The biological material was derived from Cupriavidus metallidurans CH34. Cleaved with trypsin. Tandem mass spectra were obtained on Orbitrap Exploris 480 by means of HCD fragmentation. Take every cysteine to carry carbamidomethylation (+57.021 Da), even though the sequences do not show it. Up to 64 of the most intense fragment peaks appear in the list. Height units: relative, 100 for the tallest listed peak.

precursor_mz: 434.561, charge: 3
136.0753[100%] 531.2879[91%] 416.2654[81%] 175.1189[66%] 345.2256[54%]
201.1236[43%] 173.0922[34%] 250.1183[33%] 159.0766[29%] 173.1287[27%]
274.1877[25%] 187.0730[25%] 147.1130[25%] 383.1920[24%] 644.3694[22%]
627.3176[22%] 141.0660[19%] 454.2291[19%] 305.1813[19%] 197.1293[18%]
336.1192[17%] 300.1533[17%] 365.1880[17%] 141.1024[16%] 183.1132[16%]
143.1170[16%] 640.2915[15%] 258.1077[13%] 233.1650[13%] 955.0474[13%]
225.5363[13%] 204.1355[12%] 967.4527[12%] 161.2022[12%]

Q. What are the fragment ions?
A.
- a2, 159.0766
- int(TA), 173.0922
- y1, 175.1189
- b2, 187.0730
- int(AAD), 258.1077
- y2, 274.1877
- b3, 300.1533
- y3, 345.2256
- b4-H2O, 383.1920
- y4, 416.2654
- b5-H2O, 454.2291
- y5, 531.2879
- b7-H2O, 640.2915
- y6, 644.3694

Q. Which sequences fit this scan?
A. ADLTAADLDAAVR - 0.99

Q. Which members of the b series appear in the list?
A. b2 and b3.